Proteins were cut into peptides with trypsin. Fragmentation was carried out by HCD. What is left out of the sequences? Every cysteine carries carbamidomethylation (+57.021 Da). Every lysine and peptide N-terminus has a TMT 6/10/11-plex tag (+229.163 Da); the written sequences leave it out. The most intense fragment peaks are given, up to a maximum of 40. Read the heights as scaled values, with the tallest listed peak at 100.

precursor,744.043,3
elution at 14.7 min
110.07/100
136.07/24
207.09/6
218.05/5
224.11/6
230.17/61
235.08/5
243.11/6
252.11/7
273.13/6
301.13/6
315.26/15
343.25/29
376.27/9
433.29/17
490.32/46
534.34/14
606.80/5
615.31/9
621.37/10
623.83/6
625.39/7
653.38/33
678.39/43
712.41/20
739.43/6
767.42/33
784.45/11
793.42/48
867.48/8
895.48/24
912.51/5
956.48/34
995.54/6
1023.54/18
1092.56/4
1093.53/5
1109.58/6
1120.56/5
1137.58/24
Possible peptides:
- IFYNQQNHYDGSTGK (almost certain)
Molecular formula: C94[13C]8H150N24[15N]2O30 | Theoretical neutral mass: 2229.1220 Da | Intensity explained: 90% | Neutral mass: 2229.107 Da
Labelled peaks:
110.07/100 immonium H
136.07/24 immonium Y
207.09/6 ?
218.05/5 ?
224.11/6 NH-CO internal
230.17/61 whole tag
235.08/5 ?
243.11/6 NQ internal
252.11/7 NH internal
273.13/6 HY-CO internal
301.13/6 HY internal
315.26/15 a1
343.25/29 b1
376.27/9 y1
433.29/17 y2
490.32/46 b2
534.34/14 y3
606.80/5 ?
615.31/9 ?
621.37/10 y4
623.83/6 ?
625.39/7 a3
653.38/33 b3
678.39/43 y5
712.41/20 ?
739.43/6 a4
767.42/33 b4
784.45/11 ?
793.42/48 y6
867.48/8 a5
895.48/24 b5
912.51/5 ?
956.48/34 y7
995.54/6 a6
1023.54/18 b6
1092.56/4 ?
1093.53/5 y8
1109.58/6 a7
1120.56/5 b7-NH3
1137.58/24 b7